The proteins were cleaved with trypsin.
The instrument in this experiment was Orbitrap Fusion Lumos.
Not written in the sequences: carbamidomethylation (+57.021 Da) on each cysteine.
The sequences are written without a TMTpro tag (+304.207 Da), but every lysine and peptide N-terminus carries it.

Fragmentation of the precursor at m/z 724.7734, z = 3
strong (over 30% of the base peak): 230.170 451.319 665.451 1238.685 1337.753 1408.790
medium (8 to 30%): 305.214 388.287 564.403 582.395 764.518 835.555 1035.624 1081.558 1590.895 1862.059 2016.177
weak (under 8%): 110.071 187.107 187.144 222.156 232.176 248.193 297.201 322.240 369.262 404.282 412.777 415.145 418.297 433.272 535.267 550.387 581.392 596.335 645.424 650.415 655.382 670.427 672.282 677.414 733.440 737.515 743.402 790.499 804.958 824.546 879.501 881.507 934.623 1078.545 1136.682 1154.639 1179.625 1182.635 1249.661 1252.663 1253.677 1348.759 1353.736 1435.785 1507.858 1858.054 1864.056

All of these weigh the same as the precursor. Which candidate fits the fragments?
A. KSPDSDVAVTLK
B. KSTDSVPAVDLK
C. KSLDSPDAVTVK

Final answer: A, KSPDSDVAVTLK. Count of matched b and y ions: 18 for A, 9 for B and 8 for C.

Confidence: firm
Matched peaks:
305.21	intact tag
369.26	b1^2
412.78	b2^2
415.15	internal PDSD
451.32	y1
564.40	y2
665.45	y3
737.52	b1
764.52	y4
804.96	b10^2
824.55	b2
835.56	y5
934.62	y6
1136.68	y8
1238.69	b6
1337.75	b7
1348.76	y10
1408.79	b8
1435.79	y11
1507.86	b9
1590.90	b10-18